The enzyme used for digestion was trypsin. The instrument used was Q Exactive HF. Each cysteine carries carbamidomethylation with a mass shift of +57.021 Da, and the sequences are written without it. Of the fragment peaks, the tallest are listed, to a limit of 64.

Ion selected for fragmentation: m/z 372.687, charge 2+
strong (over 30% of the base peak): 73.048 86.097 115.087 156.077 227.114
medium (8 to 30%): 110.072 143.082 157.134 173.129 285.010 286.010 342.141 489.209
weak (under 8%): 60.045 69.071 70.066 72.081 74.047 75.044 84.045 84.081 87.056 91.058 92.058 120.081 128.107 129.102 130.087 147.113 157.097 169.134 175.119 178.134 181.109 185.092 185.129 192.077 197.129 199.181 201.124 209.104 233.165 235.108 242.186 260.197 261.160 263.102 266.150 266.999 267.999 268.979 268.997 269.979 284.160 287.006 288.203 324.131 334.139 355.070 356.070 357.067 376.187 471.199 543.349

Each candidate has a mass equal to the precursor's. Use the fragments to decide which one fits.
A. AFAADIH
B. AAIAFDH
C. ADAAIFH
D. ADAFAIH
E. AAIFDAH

Select E (AAIFDAH). The counts of b and y ions that match are 1 for A, 3 for B, 1 for C, 1 for D and 5 for E.

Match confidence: very likely, 95%
Fragment annotation: 86.097 L/I immonium | 156.077 y1 | 115.087 a2 | 227.114 y2 | 110.072 H immonium | 143.082 b2 | 157.134 int(AI-CO) | 489.209 y4 | 342.141 y3 | 209.104 y2-H2O | 120.081 F immonium | 263.102 int(FD) | 233.165 int(IF-CO) | 376.187 int(IFD) | 185.129 int(AI) | 324.131 y3-H2O | 261.160 int(IF) | 471.199 y4-H2O | 334.139 int(FDA) | 235.108 int(FD-CO)